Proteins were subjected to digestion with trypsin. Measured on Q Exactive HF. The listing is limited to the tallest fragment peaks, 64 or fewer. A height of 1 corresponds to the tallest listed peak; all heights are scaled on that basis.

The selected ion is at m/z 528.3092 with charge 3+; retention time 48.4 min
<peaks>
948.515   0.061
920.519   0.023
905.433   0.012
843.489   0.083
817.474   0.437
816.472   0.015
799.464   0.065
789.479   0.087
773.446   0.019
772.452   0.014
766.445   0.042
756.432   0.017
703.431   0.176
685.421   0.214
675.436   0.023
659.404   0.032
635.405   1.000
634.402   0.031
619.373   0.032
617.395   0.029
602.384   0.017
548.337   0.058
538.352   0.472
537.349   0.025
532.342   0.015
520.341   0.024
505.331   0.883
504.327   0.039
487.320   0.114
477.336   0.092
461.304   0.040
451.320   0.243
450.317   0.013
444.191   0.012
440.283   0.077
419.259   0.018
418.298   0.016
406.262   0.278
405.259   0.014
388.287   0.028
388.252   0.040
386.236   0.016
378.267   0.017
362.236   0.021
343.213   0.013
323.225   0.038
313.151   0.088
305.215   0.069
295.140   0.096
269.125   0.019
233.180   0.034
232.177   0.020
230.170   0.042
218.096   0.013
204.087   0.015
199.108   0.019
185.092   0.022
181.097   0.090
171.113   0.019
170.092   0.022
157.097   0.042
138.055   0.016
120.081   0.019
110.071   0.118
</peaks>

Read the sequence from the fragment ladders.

Converting the precursor at m/z 528.3092 (3+) to neutral mass gives 1581.906 Da.

Reading from the C-terminal end, the y series starts at water plus a proton (19.018):
y1 451.320: +432.302 = K(+304.21)
y2 538.352: +87.032 = S
y3 635.405: +97.053 = P
y4 766.445: +131.040 = M
Difference between MH+ and the last y ion: 816.47 = a gap that this step does not resolve

b series, N-terminal residue first, counted from a proton (1.007):
b1 406.262: +405.255 = T with the terminal +304.21
b2 505.331: +99.069 = V
b3 602.384: +97.053 = P
b4 703.431: +101.047 = T
b5 817.474: +114.043 = N
b6 948.515: +131.041 = M
From the final b ion to the full peptide (MH+, water subtracted): 616.39 = a gap that this step does not resolve

Record: peptide [TMTpro]-TVPTNMPSK[TMTpro], matched; mass 1581.905 Da, calculated.

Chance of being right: 99%
Peak labels:
635.405: y3
505.331: b2
538.352: y2
817.474: b5
406.262: b1
451.320: y1
685.421: b4-H2O
703.431: b4
487.320: b2-H2O
295.140: internal-PTN-H2O
477.336: a2
181.097: internal-PT-H2O
313.151: internal-PTN
789.479: a5
305.215: whole tag
799.464: b5-H2O
948.515: b6
157.097: internal-PS-CO
766.445: y4
617.395: y3-H2O
520.341: y2-H2O
675.436: a4
920.519: a6
185.092: internal-PS
171.113: internal-PT-CO
199.108: internal-PT
602.384: b3
378.267: a1
444.191: internal-PTNM